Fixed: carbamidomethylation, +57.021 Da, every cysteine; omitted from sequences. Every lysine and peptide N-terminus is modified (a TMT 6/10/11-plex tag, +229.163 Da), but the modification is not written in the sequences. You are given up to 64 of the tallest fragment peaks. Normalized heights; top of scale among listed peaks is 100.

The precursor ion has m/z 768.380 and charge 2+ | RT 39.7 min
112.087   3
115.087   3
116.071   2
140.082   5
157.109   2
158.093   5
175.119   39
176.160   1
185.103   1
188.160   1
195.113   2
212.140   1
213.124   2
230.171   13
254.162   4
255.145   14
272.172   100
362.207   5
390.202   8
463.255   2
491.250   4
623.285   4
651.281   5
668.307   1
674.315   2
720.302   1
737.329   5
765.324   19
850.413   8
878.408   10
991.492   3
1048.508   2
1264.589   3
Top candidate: CTCNLLGTDPR (high)
Modifications: only the fixed ones
Elemental formula: C59[13C]4H107N18[15N]O21S2
Calculated monoisotopic mass: 1534.7435 Da
Backbone bonds with an ion: 9 of 10
Protein: Laminin subunit beta-2 (Lamb2, Q61292)
Precursor neutral mass: 1534.745 Da
Matched peaks:
  272.172 y2
  175.119 y1
  765.324 b4
  255.145 y2-NH3
  230.171 cleaved tag
  878.408 b5
  390.202 b1
  850.413 a5
  158.093 y1-NH3
  362.207 a1
  737.329 a4
  651.281 b3
  254.162 y2-H2O
  623.285 a3
  491.250 b2
  1264.589 b9
  991.492 b6
  112.087 Imm-R-NH3
  463.255 a2
  157.109 y1-H2O
  1048.508 b7

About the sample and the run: Material from Mus musculus was analysed. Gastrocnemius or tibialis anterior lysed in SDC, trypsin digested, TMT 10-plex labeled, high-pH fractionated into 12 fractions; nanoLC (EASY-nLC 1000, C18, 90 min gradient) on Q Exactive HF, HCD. Enzyme used for proteolysis: trypsin. The mass spectrometer was Q Exactive HF.